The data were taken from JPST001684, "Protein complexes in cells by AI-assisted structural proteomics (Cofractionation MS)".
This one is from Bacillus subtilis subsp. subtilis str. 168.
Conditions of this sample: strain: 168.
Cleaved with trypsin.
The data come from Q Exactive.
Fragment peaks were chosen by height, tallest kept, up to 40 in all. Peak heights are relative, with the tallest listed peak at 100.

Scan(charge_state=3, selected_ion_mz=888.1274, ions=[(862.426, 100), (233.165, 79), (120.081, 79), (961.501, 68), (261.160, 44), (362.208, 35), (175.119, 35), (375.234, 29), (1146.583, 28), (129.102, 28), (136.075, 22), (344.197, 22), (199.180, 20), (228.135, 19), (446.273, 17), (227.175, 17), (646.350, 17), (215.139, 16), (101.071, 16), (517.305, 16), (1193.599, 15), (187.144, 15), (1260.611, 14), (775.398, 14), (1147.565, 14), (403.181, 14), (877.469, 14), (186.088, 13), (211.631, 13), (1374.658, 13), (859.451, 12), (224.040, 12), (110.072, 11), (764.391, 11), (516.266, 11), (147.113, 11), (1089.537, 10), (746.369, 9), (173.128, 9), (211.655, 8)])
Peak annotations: immonium Q 101.07 | immonium F 120.08 | y1 175.12 | int. AN 186.09 | int. IT-CO 187.14 | int. LI-CO 199.18 | int. IT 215.14 | int. LI 227.18 | int. VQ 228.14 | a2 233.17 | b2 261.16 | b3-H2O 344.20 | b3 362.21 | y3 375.23 | int. LSSD 403.18 | y4 446.27 | y5 517.31 | y6 646.35 | b7-H2O 746.37 | b7 764.39 | y7 775.40 | b8-H2O 859.45 | y8 862.43 | b8 877.47 | y9 961.50 | y10 1089.54 | y11 1146.58 | y12 1260.61 | y13 1374.66
Top candidate: FITLSSDLIVQANNGQVSEEAASIR (0.99)
Precursor mass error: -0.2 ppm
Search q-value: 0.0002
Source protein: Uncharacterized protein YojN (yojN, O31850)
Protein positions: 236-260
Species: Bacillus subtilis
Neutral mass: 2661.360 Da